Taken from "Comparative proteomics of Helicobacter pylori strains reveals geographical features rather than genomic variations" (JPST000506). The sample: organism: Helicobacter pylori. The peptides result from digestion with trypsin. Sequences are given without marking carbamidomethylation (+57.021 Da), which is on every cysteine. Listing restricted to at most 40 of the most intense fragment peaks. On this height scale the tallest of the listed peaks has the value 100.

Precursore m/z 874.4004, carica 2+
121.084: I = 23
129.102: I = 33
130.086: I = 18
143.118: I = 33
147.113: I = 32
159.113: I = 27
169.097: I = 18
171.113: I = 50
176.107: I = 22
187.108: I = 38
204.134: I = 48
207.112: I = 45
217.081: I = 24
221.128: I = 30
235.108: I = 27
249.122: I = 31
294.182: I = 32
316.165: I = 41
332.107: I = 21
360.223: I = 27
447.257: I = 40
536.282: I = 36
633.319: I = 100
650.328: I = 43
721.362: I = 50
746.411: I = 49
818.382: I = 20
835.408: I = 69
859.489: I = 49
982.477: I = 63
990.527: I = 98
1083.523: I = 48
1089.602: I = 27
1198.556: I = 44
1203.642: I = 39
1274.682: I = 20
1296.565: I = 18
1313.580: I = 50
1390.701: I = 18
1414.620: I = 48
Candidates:
1. VSFTDDTFNANNQFK	firm
Monoisotopic mass: 1746.7849 Da
Share of listed intensity explained: 59%
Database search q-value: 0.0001
Observed mass: 1746.786 Da
Order taken from the database: V1-S2, N12-Q13
Peak assignments:
835.408: y7
982.477: y8
1313.580: y11
721.362: y6
1414.620: y12
1083.523: y9
207.112: internal SF-CO
1198.556: y10
650.328: y5
316.165: b3-H2O
187.108: b2
536.282: y4
129.102: y1-H2O
147.113: y1
294.182: y2
249.122: internal FT
221.128: internal FT-CO
159.113: a2
235.108: internal SF
217.081: internal TD
332.107: internal TDD
818.382: y7-NH3
169.097: b2-H2O
130.086: y1-NH3
1296.565: y11-NH3